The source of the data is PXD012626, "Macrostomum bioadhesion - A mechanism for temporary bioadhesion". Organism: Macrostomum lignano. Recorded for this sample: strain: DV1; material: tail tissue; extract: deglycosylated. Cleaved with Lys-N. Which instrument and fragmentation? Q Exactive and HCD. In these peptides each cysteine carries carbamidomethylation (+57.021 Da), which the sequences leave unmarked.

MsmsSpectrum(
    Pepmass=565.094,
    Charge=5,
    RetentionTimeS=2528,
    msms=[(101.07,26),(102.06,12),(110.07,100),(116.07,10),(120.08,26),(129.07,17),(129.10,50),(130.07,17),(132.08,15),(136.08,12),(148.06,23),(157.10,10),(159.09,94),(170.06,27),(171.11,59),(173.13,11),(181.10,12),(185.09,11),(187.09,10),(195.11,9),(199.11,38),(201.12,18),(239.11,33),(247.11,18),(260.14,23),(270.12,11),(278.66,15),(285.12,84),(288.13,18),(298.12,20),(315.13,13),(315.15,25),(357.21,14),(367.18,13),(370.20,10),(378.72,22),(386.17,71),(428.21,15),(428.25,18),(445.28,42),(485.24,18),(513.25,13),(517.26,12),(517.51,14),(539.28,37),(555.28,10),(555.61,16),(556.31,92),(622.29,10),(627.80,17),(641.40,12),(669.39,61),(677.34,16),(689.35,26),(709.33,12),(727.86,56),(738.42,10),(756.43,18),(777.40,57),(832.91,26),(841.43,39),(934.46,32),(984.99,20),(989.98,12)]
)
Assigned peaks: 148.06 -> y1 +E, 285.12 -> y2 +H, 386.17 -> y3 +T, 485.24 -> y4 +V, 622.29 -> y5 +H, 709.33 -> y6 +S, 627.80 -> y11++, 677.34 -> y12++ +V, 727.86 -> y13++ +T, 777.40 -> y14++ +V, 841.43 -> y15++ +Q, 934.46 -> y16++ +W, 984.99 -> y17++ +T, 689.35 -> y18+++ +P, 357.21 -> b3 +KLD, 428.25 -> b4 +A, 556.31 -> b5 +Q, 278.66 -> b5++, 669.39 -> b6 +L, 756.43 -> b7 +S, 378.72 -> b7++, 832.91 -> y15-NH3++, 539.28 -> b5-NH3, 738.42 -> b7-H2O, 370.20 -> b7-NH3++, 641.40 -> a6, 129.10 -> VG-CO internal, 157.10 -> VG internal, 171.11 -> PT-CO internal, 173.13 -> LS-CO internal, 181.10 -> PT-H2O internal, 185.09 -> SP internal, 199.11 -> PT internal, 201.12 -> LS internal, 239.11 -> TH internal, 260.14 -> TW-CO internal, 270.12 -> TW-H2O internal, 288.13 -> TW internal, 315.13 -> DAQ internal, 315.15 -> WQ internal, 428.21 -> LDAQ internal, 513.25 -> PTWQ internal, 101.07 -> imm Q, 102.06 -> imm E, 110.07 -> imm H, 120.08 -> imm F, 159.09 -> imm W
Match: KLDAQLSPTWQVTVGRNFASHVTHE (0.99)
Mods: none; Intensity explained: 84%; Neutral mass: 2820.434 Da; Order taken from the database: K1-D3, G15-A19